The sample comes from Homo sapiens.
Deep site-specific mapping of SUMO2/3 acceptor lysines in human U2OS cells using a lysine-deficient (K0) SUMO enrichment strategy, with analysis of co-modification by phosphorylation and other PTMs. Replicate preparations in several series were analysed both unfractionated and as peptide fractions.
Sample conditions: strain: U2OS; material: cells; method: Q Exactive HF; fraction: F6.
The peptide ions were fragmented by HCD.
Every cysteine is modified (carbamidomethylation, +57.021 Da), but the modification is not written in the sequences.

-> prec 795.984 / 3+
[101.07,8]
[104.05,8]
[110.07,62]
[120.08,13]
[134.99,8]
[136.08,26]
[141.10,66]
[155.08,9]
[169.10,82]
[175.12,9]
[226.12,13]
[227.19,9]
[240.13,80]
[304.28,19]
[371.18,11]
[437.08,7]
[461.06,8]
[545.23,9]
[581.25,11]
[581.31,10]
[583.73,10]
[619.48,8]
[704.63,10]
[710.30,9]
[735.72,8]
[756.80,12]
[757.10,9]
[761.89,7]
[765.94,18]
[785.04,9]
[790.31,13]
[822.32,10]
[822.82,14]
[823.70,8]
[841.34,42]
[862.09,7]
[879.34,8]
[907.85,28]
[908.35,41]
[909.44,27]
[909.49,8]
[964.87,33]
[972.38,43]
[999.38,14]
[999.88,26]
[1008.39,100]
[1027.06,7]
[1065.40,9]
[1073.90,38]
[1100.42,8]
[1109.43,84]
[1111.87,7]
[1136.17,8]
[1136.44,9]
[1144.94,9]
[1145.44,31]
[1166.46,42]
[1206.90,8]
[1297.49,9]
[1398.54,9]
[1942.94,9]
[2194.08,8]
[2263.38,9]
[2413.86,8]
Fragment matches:
Imm-M 104.05
Imm-H 110.07
a2+ 141.10
b2+ 169.10
y1+ 175.12
b3+ 240.13
b4+ 371.18
y5+ 581.25
y10++ 583.73
y6+ 710.30
y13++ 756.80
p-NH3+++ 790.31
y14++ 822.32
y14++ isotope 822.82
y7+ 841.34
y15++ 879.34
y16++ 907.85
y16++ isotope 908.35
y17++ 964.87
y8+ 972.38
y18-H2O++ 999.38
y18-NH3++ 999.88
y18++ 1008.39
y19-NH3++ 1065.40
y19++ 1073.90
y20-H2O++ 1100.42
y9+ 1109.43
y21-NH3++ 1136.44
y21++ 1144.94
y10+ 1166.46
y11+ 1297.49
y12+ 1398.54
Proposed peptides:
1. PAAMSNGNMNTMGHMMEMMGSR 0.99
Modified residues: none
Molecular formula: C91H152N30O31S7
Intensity explained: 73%
Bonds covered: 18 of 21
Protein: Cyclic AMP-responsive element-binding protein 5 (CREB5, Q02930)
Protein positions: 244-265
Species: Homo sapiens
Precursor neutral mass: 2384.930 Da